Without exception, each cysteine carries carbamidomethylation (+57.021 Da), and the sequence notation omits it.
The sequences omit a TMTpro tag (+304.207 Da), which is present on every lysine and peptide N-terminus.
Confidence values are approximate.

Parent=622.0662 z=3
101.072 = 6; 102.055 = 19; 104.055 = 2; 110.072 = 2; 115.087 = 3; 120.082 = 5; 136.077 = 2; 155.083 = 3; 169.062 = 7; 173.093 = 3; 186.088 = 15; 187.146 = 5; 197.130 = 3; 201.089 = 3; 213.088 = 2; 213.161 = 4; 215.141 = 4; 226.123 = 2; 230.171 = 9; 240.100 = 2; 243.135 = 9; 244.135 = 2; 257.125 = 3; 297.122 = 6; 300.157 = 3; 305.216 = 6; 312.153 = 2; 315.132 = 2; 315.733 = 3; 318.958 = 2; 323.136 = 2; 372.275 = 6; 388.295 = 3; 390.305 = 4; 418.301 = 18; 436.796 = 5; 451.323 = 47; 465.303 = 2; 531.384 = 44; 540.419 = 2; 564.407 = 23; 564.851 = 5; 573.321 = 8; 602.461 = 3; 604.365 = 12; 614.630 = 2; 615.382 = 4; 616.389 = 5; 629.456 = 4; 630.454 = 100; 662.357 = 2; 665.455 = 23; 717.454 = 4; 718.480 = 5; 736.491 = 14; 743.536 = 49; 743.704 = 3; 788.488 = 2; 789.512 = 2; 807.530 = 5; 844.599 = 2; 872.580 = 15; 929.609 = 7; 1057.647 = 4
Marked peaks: 101.072 [immonium Q], 102.055 [immonium E], 155.083 [int AT-18], 173.093 [int AT], 186.088 [int GQ], 187.146 [int TL-28], 197.130 [int TL-18], 213.161 [int LV], 215.141 [int TL], 243.135 [int LE], 257.125 [int GQA], 297.122 [int EGQ-18], 300.157 [int LEG], 305.216 [tag ion], 315.132 [int EGQ], 390.305 [a1], 418.301 [b1], 451.323 [y1], 531.384 [b2], 564.407 [y2], 602.461 [a3], 616.389 [prec-17^3+], 630.454 [b3], 665.455 [y3], 718.480 [y4-18], 736.491 [y4], 743.536 [b4], 789.512 [y5-18], 807.530 [y5], 872.580 [b5], 929.609 [b6]
Putative peptide: LLVLEGQAATLK
Reliability: confident, 99%
Close rivals: -
PTMs: only the fixed ones
Elemental formula: C73[13C]14H152N16[15N]4O23
Calculated monoisotopic mass: 1863.1690 Da
Intensity explained: 79%
Bonds covered: 11 of 11
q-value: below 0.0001
Source protein: Leucine-rich repeat and fibronectin type-III domain-containing protein 2 (Lrfn2, Q80TG9)
Protein positions: 298-309
Species: Mus musculus

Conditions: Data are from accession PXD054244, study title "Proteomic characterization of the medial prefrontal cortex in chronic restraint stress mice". Species of origin: Mus musculus. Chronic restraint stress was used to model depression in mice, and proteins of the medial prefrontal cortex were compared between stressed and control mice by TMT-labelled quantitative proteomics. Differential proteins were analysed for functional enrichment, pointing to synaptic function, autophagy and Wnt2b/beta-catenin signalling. Experimental condition: material: medial prefrontal cortex. Protease used: trypsin. Run on Orbitrap Fusion Lumos.